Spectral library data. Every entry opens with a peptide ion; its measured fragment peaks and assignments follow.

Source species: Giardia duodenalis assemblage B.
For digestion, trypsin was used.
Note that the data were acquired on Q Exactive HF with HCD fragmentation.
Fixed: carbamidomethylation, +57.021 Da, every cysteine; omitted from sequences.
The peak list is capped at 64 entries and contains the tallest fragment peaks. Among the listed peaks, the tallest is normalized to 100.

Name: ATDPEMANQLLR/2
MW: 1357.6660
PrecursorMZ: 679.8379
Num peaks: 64
100.077 7
101.071 8 Q immonium
102.056 7 E immonium
120.081 6
127.050 9
129.102 21
133.043 7
136.076 26
145.097 18 a(2)
147.113 13
155.082 42 b(2)-H2O
173.092 21 b(2)
175.119 31 y(1)
183.150 6
185.093 11 internal DP-CO
185.128 7
186.088 7 internal AN
199.108 24 internal PE-CO
201.087 9
211.144 6
213.088 9 internal DP
218.059 49
227.103 45 internal PE
233.129 9
257.124 6
268.166 6
270.109 38 b(3)-H2O
288.120 7 b(3)
288.202 15 y(2)
302.312 9
302.355 6
342.131 21 internal DPE
353.129 9
358.144 11 internal PEM
376.221 9
381.123 30
389.183 9
401.288 8 y(3)
429.184 6 internal PEMA
475.284 6
489.278 9
527.278 5 y(9)-H2O 2+
527.776 7 y(9)-NH3 2+
529.347 13 y(4)
536.284 100 y(9) 2+
593.802 8 y(10) 2+
622.818 9
623.316 12
643.390 36 y(5)
646.323 6
714.427 65 y(6)
803.467 8
845.468 77 y(7)
874.498 10
880.493 6
956.499 8 y(8)-H2O
974.510 45 y(8)
976.547 18
977.546 38
1002.564 7
1045.549 6
1071.564 80 y(9)
1147.557 6
1186.595 19 y(10)
Confidence: secure, 99%

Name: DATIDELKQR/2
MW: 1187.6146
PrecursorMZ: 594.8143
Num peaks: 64
84.045 5 E-H2O immonium
84.081 4 K-NH3 immonium
86.097 46 L/I immonium
101.071 6 Q immonium
110.072 5
112.087 4 R-NH3 immonium
120.081 6
129.102 11
136.076 18
141.066 4
159.076 33 a(2)
173.129 5
175.119 23 y(1)
186.123 5
187.071 39 b(2)
187.144 27 internal TI-CO
191.118 7
201.124 6 internal ID-CO
215.139 9 internal TI
219.113 11
229.118 8 internal ID
230.114 4
242.112 10
243.097 6
251.103 5
259.092 8
260.125 6 a(3)
270.108 35 b(3)-H2O
279.098 3
288.118 52 b(3)
302.329 21
303.177 16 y(2)
311.173 4
328.199 4 y(5)-H2O 2+
330.166 7 internal TID
355.198 9
383.193 11 b(4)-H2O
394.716 17 y(6) 2+
431.272 16 y(3)
435.247 5
451.259 21 y(7) 2+
492.777 9 y(8)-H2O 2+
501.782 34 y(8) 2+
526.273 4
528.291 3 y(9)-H2O 2+
537.299 15 y(9) 2+
544.355 21 y(4)
557.302 4
585.810 15 prec-H2O 2+
586.304 9 prec-NH3 2+
597.311 4
642.319 4
673.396 29 y(5)
684.341 7
746.380 13
754.452 6
770.409 4 y(6)-H2O
771.392 10 y(6)-NH3
788.425 100 y(6)
859.463 4
872.419 4
901.514 33 y(7)
902.501 5
1002.549 14 y(8)
Confidence: secure, 99%

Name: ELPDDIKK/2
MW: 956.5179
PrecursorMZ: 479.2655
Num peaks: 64
70.062 4
70.066 55 P immonium
72.081 33
84.045 8 E-H2O immonium
84.081 25 K-NH3 immonium
86.097 53 L/I immonium
87.056 4
88.040 8 D immonium
102.055 10 a(1)
110.072 13
120.081 17
129.066 4
129.102 46 y(1)-H2O
129.113 3
130.087 13 y(1)-NH3
133.043 4
133.061 3
136.076 20
141.066 8
147.113 25 y(1)
155.081 4
157.134 4
171.149 6
172.071 4
173.129 4
175.119 20
179.048 4
183.149 10
184.072 3
186.124 3
187.144 4
191.117 8
197.129 43
201.123 4
207.113 8
213.086 7 internal PD
215.139 100 a(2)
219.112 12
225.124 11 b(2)-H2O
243.134 15 b(2)
272.169 3
275.207 8 y(2)
302.312 6
302.354 4
328.113 21 internal PDD
338.180 3
349.197 8 y(6)-H2O 2+
358.203 66 y(6) 2+
388.290 8 y(3)
413.201 12
422.207 4
441.199 13 internal LPDD
470.260 9 prec-H2O 2+
503.314 9 y(4)
541.246 5
569.289 9 internal PDDIK
587.297 5
617.308 4
618.348 11 y(5)
640.314 7
657.337 4
715.398 69 y(6)
739.393 5
746.339 8
Confidence: secure, 99%

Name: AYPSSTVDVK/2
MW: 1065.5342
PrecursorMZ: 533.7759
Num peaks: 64
74.061 2 T immonium
84.081 6 K-NH3 immonium
86.097 10
102.055 2
110.072 3
129.102 20 y(1)-H2O
130.087 7 y(1)-NH3
131.082 5
133.044 3
136.064 2
136.076 100 Y immonium
136.088 3
141.066 2
143.118 5
147.113 17 y(1)
157.097 8 internal PS-CO
159.077 5
167.081 2 internal PS-H2O
175.120 7
181.097 19
185.092 12 internal PS
207.113 74 a(2)
216.367 7
216.394 10
235.108 13 b(2)
246.181 40 y(2)
254.114 4 internal PSS-H2O
272.125 4 internal PSS
279.097 2
292.167 2
296.106 2
302.317 5
310.176 6
324.101 4
332.109 3
337.157 2
355.161 4
361.208 5 y(3)
373.173 4 internal PSST
394.736 2
403.183 4 internal STVD
407.721 2 y(8)-H2O 2+
416.724 35 y(8) 2+
454.228 3
465.273 2
472.240 2 internal PSSTV
523.254 3
551.243 3
561.326 4 y(5)
569.256 5
587.267 25 internal PSSTVD
641.276 4
643.288 4
648.354 16 y(6)
686.331 3
717.368 2
733.345 3
735.389 22 y(7)
740.340 6
742.352 7
745.373 3
832.442 35 y(8)
901.366 2
902.369 4
Confidence: secure, 99%